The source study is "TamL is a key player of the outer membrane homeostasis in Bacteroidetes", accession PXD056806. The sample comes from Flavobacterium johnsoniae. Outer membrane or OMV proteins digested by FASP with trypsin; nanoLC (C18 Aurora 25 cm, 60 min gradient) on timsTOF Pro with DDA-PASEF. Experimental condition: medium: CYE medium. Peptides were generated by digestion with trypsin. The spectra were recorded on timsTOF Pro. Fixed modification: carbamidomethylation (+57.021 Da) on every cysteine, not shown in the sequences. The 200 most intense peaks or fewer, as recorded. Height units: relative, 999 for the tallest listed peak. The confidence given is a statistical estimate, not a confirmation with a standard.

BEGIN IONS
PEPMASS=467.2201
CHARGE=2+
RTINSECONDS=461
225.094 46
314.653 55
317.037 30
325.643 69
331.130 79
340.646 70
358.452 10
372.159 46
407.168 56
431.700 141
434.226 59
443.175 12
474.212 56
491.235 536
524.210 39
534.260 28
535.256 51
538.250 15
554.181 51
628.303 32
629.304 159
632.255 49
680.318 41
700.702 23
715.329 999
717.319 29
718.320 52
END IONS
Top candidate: AFSHGCVR (confidence 99%)
Mods: only the fixed ones
Precursor error: -3.2 ppm
Share of listed intensity explained: 66%
Residues whose order the peaks leave open: C6-R8
Fragment assignments: 715.329 (y6), 491.235 (y4), 431.700 (y7²⁺), 434.226 (y3), 474.212 (y4-NH3), 314.653 (y5²⁺), 628.303 (y5)